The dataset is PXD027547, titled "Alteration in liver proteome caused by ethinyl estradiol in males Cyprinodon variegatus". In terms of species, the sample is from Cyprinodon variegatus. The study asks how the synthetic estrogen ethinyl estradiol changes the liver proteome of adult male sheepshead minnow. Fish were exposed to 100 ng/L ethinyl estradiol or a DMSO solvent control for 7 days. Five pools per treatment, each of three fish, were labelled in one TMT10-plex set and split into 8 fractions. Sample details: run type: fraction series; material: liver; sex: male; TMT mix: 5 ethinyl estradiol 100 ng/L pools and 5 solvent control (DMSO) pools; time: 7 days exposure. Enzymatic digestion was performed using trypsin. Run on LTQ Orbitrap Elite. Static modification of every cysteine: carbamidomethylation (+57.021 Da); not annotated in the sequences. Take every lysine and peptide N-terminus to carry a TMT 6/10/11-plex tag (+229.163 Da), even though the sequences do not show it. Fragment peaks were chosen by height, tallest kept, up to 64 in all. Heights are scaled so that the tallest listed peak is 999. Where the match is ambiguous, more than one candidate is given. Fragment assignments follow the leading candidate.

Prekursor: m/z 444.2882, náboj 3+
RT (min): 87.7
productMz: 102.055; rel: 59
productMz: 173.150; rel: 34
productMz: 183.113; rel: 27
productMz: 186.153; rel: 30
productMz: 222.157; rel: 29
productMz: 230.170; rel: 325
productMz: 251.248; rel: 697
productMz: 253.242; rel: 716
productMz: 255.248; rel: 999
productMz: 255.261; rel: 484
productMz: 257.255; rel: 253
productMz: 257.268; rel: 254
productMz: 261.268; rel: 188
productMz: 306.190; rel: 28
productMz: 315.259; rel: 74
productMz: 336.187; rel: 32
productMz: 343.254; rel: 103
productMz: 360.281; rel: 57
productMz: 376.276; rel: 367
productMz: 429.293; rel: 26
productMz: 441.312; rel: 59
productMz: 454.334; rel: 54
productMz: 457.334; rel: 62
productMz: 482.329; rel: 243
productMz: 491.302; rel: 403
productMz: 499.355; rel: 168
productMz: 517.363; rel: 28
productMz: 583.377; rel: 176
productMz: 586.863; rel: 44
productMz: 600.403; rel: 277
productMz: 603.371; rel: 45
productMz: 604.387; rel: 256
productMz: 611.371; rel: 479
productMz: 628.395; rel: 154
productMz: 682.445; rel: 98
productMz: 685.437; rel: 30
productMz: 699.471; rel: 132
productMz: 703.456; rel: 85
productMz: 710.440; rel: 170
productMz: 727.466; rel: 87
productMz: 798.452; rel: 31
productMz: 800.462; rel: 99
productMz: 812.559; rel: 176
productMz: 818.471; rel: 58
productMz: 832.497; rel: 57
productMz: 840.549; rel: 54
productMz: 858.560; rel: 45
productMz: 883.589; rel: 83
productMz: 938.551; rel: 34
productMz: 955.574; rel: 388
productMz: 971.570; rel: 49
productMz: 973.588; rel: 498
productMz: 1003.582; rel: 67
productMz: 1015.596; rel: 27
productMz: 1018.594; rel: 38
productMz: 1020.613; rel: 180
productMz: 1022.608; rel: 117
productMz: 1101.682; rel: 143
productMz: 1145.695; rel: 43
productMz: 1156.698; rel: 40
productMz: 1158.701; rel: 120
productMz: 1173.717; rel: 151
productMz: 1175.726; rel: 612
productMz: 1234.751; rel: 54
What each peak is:
ion	m/z
y1 +K	376.276
y2 +D	491.302
y3 +L	604.387
y4 +V	703.456
y5 +E	832.497
b1 +L	343.254
b2 +R	499.355
b3 +E	628.395
b4 +V	727.466
b5 +L	840.549
b6 +D	955.574
y6-NH3	971.570
b2-NH3	482.329
b3-NH3	611.371
b3-NH3++	306.190
b4-NH3	710.440
b6-NH3	938.551
a1	315.259
a3	600.403
a4	699.471
a5	812.559
imm. E	102.055
whole tag	230.170
Proposed peptide: LREVLDK - 99%
Error: +3.1 ppm
Backbone bonds with an ion: 6 of 6
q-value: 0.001
Taxon: Cyprinodon variegatus
Neutral mass: 1329.843 Da